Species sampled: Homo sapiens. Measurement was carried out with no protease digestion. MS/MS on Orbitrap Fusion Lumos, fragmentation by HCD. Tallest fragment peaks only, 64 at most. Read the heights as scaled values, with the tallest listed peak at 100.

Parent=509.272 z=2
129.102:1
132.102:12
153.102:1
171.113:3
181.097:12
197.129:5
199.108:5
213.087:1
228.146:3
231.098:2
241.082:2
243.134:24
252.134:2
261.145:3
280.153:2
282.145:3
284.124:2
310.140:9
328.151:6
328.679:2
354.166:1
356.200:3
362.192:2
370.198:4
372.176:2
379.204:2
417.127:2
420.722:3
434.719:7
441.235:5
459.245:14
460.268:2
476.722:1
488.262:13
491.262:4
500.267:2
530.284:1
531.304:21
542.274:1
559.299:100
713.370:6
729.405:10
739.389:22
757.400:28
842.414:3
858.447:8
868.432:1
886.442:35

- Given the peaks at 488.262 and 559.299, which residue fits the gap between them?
  The separation is 71.037, consistent with alanine (A) at residue mass 71.037.

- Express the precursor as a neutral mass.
  The calculation (m/z − 1.00728) × 2 returns 1016.529 Da.

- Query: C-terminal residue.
  Leucine or isoleucine, L/I.

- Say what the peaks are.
  132.102 y(1), 171.113 internal PT-CO, 181.097 internal PT-H2O, 199.108 internal PT, 213.087 internal TE-H2O, 228.146 b(2), 231.098 internal TE, 243.134 y(2)-H2O, 261.145 y(2), 280.153 b(5)^2, 310.140 internal PTE-H2O, 328.151 internal PTE, 328.679 b(6)^2, 362.192 y(3), 370.198 b(7)-H2O^2, 379.204 b(7)^2, 434.719 b(8)-H2O^2, 441.235 y(4)-H2O, 459.245 y(4), 460.268 a(4), 488.262 b(4), 500.267 precursor-H2O^2, 530.284 y(5), 531.304 a(5), 542.274 b(5)-NH3, 559.299 b(5), 729.405 a(7), 739.389 b(7)-H2O, 757.400 b(7), 858.447 a(8), 868.432 b(8)-H2O, 886.442 b(8)

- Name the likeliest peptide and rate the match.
  - RAPYAPTEL (confidence 99%)

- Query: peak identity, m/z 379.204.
  m/z 379.204: b(7)^2, the first 7 residues (RAPYAPT), charge 2+.